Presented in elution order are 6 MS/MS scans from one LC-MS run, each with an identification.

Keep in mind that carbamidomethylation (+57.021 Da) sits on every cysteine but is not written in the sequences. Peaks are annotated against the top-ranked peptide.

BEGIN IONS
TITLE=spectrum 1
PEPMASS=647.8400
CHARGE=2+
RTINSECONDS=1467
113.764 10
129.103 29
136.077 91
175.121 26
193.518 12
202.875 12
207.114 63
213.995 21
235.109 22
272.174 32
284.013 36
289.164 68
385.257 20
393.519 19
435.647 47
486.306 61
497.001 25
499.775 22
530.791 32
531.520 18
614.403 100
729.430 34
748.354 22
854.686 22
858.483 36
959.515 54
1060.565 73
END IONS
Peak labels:
| m/z | ion |
|---|---|
| 175.121 | y1 +R |
| 272.174 | y2 +P |
| 385.257 | y3 +L |
| 486.306 | y4 +T |
| 614.403 | y5 +K |
| 729.430 | y6 +N[Deamidated] |
| 858.483 | y7 +E |
| 959.515 | y8 +T |
| 1060.565 | y9 +T |
| 530.791 | y9++ |
| 235.109 | b2 +YA |
| 207.114 | a2 |
| 136.077 | imm Y |
Proposed peptide: YATTEN[Deamidated]KTLPR, 99%
PTMs: deamidation on N6 | Theoretical neutral mass: 1293.6565 Da | Intensity explained: 64% | Observed mass: 1293.665 Da

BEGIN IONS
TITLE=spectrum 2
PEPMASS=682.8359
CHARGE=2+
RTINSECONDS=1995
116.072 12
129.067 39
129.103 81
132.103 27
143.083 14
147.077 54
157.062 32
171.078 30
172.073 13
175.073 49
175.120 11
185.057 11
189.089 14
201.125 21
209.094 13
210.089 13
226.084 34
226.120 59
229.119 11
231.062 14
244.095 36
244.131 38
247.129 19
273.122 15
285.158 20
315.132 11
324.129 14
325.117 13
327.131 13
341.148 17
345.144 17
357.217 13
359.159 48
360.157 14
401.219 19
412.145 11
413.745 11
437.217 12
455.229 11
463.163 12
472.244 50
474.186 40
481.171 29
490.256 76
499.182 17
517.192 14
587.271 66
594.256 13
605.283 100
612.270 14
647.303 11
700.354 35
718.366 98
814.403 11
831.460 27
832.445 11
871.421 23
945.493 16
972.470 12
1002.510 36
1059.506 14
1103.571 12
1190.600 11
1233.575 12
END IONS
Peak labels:
| m/z | ion |
|---|---|
| 132.103 | y1 +L |
| 247.129 | y2 +D |
| 490.256 | y4 +KD |
| 605.283 | y5 +D |
| 718.366 | y6 +L |
| 831.460 | y7 +L |
| 945.493 | y8 +N |
| 1002.510 | y9 +G |
| 1103.571 | y10 +T |
| 1190.600 | y11 +S |
| 175.073 | b2 +SS |
| 647.303 | b7 |
| 1233.575 | b12 |
| 229.119 | y2-H2O |
| 472.244 | y4-H2O |
| 587.271 | y5-H2O |
| 700.354 | y6-H2O |
| 157.062 | b2-H2O |
| 244.095 | b3-H2O |
| 345.144 | b4-H2O |
| 517.192 | b6-NH3 |
| 147.077 | a2 |
| 171.078 | int(ST-H2O) |
| 172.073 | int(GN) |
| 189.089 | int(ST) |
| 231.062 | int(DD) |
| 244.131 | int(DK) |
| 273.122 | int(TGN) |
| 285.158 | int(GNL) |
| 357.217 | int(LDK) |
| 359.159 | int(DKD) |
| 360.157 | int(STGN) |
| 474.186 | int(DKDD) |
Proposed peptide: SSSTGNLLDKDDL, 99%
PTMs: none | Theoretical neutral mass: 1363.6467 Da | Intensity explained: 64% | Observed mass: 1363.657 Da

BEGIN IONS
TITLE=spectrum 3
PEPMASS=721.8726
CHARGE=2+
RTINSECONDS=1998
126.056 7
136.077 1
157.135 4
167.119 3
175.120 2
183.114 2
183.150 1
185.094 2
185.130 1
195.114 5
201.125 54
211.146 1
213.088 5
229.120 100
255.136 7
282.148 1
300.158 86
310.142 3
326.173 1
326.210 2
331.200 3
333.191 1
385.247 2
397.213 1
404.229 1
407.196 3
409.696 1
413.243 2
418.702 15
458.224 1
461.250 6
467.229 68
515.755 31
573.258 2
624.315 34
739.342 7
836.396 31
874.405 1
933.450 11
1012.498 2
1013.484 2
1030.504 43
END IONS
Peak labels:
| m/z | ion |
|---|---|
| 175.120 | y1 +R |
| 333.191 | y3 +AS |
| 404.229 | y4 +A |
| 461.250 | y5 +G |
| 624.315 | y6 +Y |
| 739.342 | y7 +D |
| 836.396 | y8 +P |
| 418.702 | y8++ |
| 933.450 | y9 +P |
| 467.229 | y9++ |
| 1030.504 | y10 +P |
| 515.755 | y10++ |
| 229.120 | b2 +DL |
| 300.158 | b3 +A |
| 413.243 | b4 +I |
| 409.696 | y8-H2O++ |
| 458.224 | y9-H2O++ |
| 1012.498 | y10-H2O |
| 1013.484 | y10-NH3 |
| 282.148 | b3-H2O |
| 201.125 | a2 |
| 385.247 | a4 |
| 157.135 | int(LA-CO) |
| 167.119 | int(PP-CO) |
| 183.150 | int(IP-CO) |
| 185.094 | int(PD-CO) |
| 185.130 | int(LA) |
| 195.114 | int(PP) |
| 211.146 | int(IP) |
| 213.088 | int(PD) |
| 310.142 | int(PPD) |
| 407.196 | int(PPPD) |
| 136.077 | imm Y |
Proposed peptide: DLAIPPPDYGAASR, 99%
PTMs: none | Theoretical neutral mass: 1441.7201 Da | Intensity explained: 95% | Observed mass: 1441.731 Da

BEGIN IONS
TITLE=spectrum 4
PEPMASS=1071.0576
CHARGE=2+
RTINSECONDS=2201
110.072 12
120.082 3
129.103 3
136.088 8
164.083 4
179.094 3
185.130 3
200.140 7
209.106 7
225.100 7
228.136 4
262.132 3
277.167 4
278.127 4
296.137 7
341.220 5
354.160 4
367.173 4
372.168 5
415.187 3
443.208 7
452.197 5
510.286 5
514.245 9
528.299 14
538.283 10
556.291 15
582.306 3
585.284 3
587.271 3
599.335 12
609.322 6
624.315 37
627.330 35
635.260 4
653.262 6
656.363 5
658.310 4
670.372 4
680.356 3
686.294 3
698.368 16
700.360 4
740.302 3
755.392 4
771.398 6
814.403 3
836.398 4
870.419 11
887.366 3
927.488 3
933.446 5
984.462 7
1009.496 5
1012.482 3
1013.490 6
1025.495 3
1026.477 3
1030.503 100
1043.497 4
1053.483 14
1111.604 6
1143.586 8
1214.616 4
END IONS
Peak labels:
| m/z | ion |
|---|---|
| 624.315 | y6 |
| 836.398 | y8 +PD |
| 933.446 | y9 +P |
| 1030.503 | y10 +P |
| 1143.586 | y11 +I |
| 1214.616 | y12 +A |
| 228.136 | b2 +NL |
| 341.220 | b3 +L |
| 814.403 | b7 |
| 927.488 | b8 +L |
| 1111.604 | b10 +AI |
| 1012.482 | y10-H2O |
| 1013.490 | y10-NH3 |
| 200.140 | a2 |
| 415.187 | int(DDLA) |
Proposed peptide: NLLDKDDLAIPPPDYGAASR, 90%
PTMs: none | Theoretical neutral mass: 2140.0800 Da | Intensity explained: 38% | Observed mass: 2140.101 Da

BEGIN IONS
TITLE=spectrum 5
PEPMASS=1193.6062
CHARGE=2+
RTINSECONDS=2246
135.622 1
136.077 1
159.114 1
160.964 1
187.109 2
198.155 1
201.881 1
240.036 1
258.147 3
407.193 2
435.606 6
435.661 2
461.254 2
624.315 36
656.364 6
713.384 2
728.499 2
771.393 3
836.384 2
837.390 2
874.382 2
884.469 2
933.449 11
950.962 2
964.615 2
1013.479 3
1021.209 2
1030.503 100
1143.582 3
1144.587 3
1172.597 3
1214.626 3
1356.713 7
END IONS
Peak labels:
| m/z | ion |
|---|---|
| 461.254 | y5 |
| 624.315 | y6 +Y |
| 933.449 | y9 +PPD |
| 1030.503 | y10 +P |
| 1143.582 | y11 +I |
| 1214.626 | y12 +A |
| 1172.597 | b11 |
| 1356.713 | b13 +AI |
| 1013.479 | y10-NH3 |
| 1144.587 | a11 |
| 407.193 | int(PPPD) |
| 136.077 | imm Y |
Proposed peptide: STGNLLDKDDLAIPPPDYGAASR, 90%
PTMs: none | Theoretical neutral mass: 2385.1812 Da | Intensity explained: 79% | Observed mass: 2385.198 Da

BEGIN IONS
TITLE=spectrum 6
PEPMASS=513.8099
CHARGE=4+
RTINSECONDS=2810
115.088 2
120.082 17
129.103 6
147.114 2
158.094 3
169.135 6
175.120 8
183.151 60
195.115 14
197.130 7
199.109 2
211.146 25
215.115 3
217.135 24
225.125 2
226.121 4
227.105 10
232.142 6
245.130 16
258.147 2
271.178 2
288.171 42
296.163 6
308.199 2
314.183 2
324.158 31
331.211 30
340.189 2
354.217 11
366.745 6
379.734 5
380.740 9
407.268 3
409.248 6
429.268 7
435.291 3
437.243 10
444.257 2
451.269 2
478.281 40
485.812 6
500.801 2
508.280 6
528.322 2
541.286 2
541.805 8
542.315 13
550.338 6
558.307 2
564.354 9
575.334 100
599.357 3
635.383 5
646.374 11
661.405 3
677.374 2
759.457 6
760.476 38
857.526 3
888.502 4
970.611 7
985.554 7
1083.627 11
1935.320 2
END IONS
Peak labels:
| m/z | ion |
|---|---|
| 175.120 | y1 +R |
| 232.142 | y2 +G |
| 331.211 | y3 +V |
| 478.281 | y4 +F |
| 575.334 | y5 +P |
| 288.171 | y5++ |
| 646.374 | y6 +A |
| 759.457 | y7 +L |
| 888.502 | y8 +E |
| 985.554 | y9 +P |
| 541.805 | y10++ +P |
| 211.146 | b2 +PI |
| 308.199 | b3 +P |
| 564.354 | b6 +GAK |
| 661.405 | b7 +P |
| 970.611 | b10 +LPV |
| 485.812 | b10++ |
| 158.094 | y1-NH3 |
| 215.115 | y2-NH3 |
| 314.183 | y3-NH3 |
| 558.307 | y5-NH3 |
| 183.151 | a2 |
| 169.135 | int(PV-CO) |
| 195.115 | int(PP) |
| 197.130 | int(PV) |
| 199.109 | int(PE-CO) |
| 217.135 | int(PF-CO) |
| 226.121 | int(PGA) |
| 227.105 | int(PE) |
| 245.130 | int(PF) |
| 324.158 | int(PPE) |
| 340.189 | int(PEL) |
| 354.217 | int(PGAK) |
| 407.268 | int(PLPV) |
| 437.243 | int(PPEL) |
| 451.269 | int(PGAKP) |
| 508.280 | int(PPELA) |
| 120.082 | imm F |
Proposed peptide: PIPGAKPLPVPPELAPFVGR, 99%
PTMs: none | Theoretical neutral mass: 2051.1932 Da | Intensity explained: 79% | Observed mass: 2051.210 Da

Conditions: Organism of origin: Homo sapiens. Precursor fragmentation: HCD.